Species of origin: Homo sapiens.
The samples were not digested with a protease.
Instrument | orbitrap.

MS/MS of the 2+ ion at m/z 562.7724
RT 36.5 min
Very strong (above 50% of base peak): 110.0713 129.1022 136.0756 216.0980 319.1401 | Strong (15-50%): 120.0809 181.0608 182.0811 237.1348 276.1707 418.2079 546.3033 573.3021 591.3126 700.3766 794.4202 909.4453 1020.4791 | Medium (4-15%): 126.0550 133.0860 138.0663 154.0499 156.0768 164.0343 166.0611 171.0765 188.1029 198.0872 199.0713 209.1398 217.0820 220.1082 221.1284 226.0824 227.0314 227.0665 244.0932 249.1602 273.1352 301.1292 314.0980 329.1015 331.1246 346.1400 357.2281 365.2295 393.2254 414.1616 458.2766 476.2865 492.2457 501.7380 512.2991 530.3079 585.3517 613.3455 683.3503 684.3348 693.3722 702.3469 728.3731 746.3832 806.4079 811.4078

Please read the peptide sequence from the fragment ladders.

Since the precursor at m/z 562.7724 has charge 2+, its neutral mass is 1123.530 Da.

In the y series, reading runs from the C-terminus and begins at water plus a proton (19.018):
y1 182.0811: +163.0633 = Y
y2 319.1401: +137.0590 = H
y3 418.2079: +99.0678 = V
y4 546.3033: +128.0954 = K
y5 693.3722: +147.0689 = F
y6 794.4202: +101.0480 = T
y7 909.4453: +115.0251 = D
Last y ion to MH+: 215.09 = a gap that may be N + T, or Q + S (this step gives no order)

b ladder, starting at 1.007 for a proton, read from the N-terminus:
b2 216.0980: +215.0907 = a gap that may be N + T, or Q + S (this step gives no order)
b3 331.1246: +115.0266 = D
b ion 806.4079: +475.2833 = a gap of unknown composition
Interval from the last b ion to the full peptide (MH+ less H2O): 300.12 = a gap that may be H + Y, or N + W (this step gives no order)

From these steps alone: <gap 215.0907>DTFKVHY.

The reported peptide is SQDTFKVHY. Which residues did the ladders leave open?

215.0907 = SQ (calculated 215.091)
Total: 1123.530 Da calculated, 1123.530 Da from the precursor.

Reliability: 99%
Peaks accounted for: y2 at 319.14; immonium H at 110.07; b2 at 216.10; immonium Y at 136.08; immonium F at 120.08; y7 at 909.45; int VH at 237.13; y3 at 418.21; int FK at 276.17; y8-17 at 1020.48; y1 at 182.08; y4 at 546.30; y6 at 794.42; b2-17 at 199.07; b3 at 331.12; y2-18 at 301.13; b3-17 at 314.10; y5 at 693.37; int TFKV at 476.29; int KVH at 365.23; int DTFK at 492.25; int DT at 217.08; int QD at 244.09; a2 at 188.10; b4-18 at 414.16; b7 at 806.41; b2-18 at 198.09; int FKVH at 512.30; int VH-28 at 209.14